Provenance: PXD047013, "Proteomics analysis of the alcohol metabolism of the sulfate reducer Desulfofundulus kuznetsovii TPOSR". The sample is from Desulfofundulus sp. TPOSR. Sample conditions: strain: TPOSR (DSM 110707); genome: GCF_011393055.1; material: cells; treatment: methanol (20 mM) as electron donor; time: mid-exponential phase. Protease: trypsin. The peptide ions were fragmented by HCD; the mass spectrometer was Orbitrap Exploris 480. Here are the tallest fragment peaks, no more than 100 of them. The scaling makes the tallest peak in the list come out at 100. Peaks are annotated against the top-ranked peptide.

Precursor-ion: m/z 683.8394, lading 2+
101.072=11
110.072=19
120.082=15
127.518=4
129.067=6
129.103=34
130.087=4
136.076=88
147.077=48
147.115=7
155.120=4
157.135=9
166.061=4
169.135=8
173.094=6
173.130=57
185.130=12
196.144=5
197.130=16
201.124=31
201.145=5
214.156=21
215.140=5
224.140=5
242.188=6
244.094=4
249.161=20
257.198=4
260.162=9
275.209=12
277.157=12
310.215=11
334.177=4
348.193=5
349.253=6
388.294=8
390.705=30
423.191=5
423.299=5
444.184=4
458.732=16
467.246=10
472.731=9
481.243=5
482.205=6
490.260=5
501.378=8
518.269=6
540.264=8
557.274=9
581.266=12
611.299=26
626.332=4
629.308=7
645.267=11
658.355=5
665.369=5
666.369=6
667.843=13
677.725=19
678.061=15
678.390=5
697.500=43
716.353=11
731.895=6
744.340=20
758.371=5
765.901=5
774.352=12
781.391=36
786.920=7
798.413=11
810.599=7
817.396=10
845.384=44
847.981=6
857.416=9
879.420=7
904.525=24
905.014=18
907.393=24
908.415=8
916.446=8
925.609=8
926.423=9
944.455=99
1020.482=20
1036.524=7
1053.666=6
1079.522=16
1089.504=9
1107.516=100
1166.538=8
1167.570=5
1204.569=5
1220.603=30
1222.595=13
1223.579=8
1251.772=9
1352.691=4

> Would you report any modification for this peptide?
No modifications to list.

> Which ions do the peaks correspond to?
147.08 (y2+ +AG), 260.16 (y3+ +L), 201.12 (b2+ +SL), 774.35 (b7+), 845.38 (b8+ +A), 423.19 (b8++), 944.46 (b9+ +V), 472.73 (b9++), 1107.52 (b10+ +Y), 1220.60 (b11+ +L), 129.07 (y2-H2O+), 1089.50 (b10-H2O+), 173.13 (a2+), 1079.52 (a10+), 334.18 (int AVY), 348.19 (int YLA), 110.07 (imm. H), 136.08 (imm. Y)

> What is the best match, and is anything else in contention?
#1 SLYDTGHAVYLAG | very strong

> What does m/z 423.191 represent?
Ion: b8++. m/z: 423.191. Corresponds to the first 8 residues (SLYDTGHA), charge 2+.

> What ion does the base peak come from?
The identity of the m/z 1107.516 peak is b10+: the first 10 residues (SLYDTGHAVY), charge 1+.

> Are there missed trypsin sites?
No missed sites.